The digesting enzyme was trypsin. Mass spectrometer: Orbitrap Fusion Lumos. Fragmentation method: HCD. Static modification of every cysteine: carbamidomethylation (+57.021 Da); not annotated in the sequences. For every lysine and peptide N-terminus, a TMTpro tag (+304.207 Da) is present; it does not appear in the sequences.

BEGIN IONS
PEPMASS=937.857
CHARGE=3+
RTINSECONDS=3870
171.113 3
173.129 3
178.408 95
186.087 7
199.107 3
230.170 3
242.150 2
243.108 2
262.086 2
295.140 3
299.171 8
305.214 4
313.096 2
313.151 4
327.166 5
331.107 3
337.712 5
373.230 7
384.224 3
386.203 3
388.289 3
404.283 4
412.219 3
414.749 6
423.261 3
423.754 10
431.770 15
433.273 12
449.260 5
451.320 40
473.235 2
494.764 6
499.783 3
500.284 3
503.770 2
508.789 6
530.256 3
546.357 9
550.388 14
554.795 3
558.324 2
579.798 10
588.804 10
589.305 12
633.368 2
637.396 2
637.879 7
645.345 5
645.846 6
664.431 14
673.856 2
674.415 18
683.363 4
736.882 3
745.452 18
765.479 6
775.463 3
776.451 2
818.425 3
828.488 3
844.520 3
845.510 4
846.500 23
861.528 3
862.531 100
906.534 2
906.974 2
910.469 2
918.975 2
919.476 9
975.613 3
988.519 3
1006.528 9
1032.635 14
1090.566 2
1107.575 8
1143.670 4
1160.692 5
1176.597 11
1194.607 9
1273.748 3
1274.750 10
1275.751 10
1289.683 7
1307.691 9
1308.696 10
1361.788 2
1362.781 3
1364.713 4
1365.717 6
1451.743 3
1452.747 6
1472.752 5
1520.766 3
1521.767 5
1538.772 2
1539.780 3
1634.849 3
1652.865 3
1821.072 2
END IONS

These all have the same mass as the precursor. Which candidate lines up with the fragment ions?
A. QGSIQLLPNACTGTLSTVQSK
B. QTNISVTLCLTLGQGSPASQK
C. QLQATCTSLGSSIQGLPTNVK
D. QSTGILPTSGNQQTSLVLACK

C; QLQATCTSLGSSIQGLPTNVK.

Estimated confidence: very high, 99%
Assignments: y1 = 451.320, y2 = 550.388, y3 = 664.431, y4 = 765.479, y5 = 862.531, y5^2 = 431.770, y6 = 975.613, y7 = 1032.635, y8 = 1160.692, y9^2 = 637.396, b1 = 433.273, b2 = 546.357, b3 = 674.415, b4 = 745.452, b5 = 846.500, b6 = 1006.528, b7 = 1107.575, b8 = 1194.607, b9 = 1307.691, b10 = 1364.713, b11 = 1451.743, b12 = 1538.772, y5-18 = 844.520, y5-17 = 845.510, y5-17^2 = 423.261, y8-17 = 1143.670, b5-18 = 828.488, b6-18 = 988.519, b8-18 = 1176.597, b9-18 = 1289.683, b12-18 = 1520.766, b12-17 = 1521.767, b13-17 = 1634.849, int LG = 171.113, int QG = 186.087, int PT = 199.107, int LQ = 242.150, int TC = 262.086, int PTN-18 = 295.140, int IQG = 299.171, int PTN = 313.151, int SIQG = 386.203, int PTNV = 412.219, whole tag = 305.214, b9 isotope = 1308.696, b10 isotope = 1365.717, b12 isotope = 1539.780